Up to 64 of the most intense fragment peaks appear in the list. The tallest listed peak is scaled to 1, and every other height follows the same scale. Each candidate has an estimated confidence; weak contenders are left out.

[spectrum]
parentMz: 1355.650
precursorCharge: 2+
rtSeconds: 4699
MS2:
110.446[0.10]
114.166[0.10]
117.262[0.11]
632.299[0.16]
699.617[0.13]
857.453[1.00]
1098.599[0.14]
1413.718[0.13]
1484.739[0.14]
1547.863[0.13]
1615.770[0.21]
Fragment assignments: [(857.45, "y8"), (632.30, "y6"), (1098.60, "y10"), (1413.72, "y13")]
Candidates:
* MFTAGIDLMDMASDILQPKGDDVAR, probability 60%
* anything else, probability 40%
Measured neutral mass: 2709.285 Da

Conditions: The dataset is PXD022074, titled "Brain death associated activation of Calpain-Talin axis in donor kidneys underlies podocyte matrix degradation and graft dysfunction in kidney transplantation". This sample is of Homo sapiens origin. The sample: run type: fraction series; material: kidney cortex biopsy, pooled; fraction: gel slice 17. enzyme=trypsin. Acquired on Q Exactive HF.